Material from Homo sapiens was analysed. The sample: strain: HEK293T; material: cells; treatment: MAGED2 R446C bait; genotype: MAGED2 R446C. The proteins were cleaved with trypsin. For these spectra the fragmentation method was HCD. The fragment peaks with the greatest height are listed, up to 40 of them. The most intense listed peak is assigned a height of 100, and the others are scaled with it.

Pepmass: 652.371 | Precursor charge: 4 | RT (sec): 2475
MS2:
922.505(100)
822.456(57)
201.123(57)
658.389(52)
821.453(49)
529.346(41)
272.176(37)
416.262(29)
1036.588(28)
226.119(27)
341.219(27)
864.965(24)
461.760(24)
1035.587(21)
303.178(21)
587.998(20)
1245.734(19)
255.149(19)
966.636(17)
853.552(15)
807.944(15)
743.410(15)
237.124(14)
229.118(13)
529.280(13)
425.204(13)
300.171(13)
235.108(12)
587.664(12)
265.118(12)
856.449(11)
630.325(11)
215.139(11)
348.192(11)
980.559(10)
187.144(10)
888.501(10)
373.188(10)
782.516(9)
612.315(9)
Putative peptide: WLYALLAC[+57.0215]LEKPLLPEAHSLIR - high
Matched intensity: 27% | Bond coverage: 6 of 21 | Precursor neutral mass: 2605.455 Da | Residues whose order the peaks leave open: W1-L2, Y3-L5, L6-A7, C8-K11, P12-L13, P15-R22
Fragment assignments:
922.505	y8
272.176	a2
461.760	y8^2
1035.587	y9
1245.734	y11
300.171	b2
348.192	int. LYA
980.559	y17^2
888.501	y15^2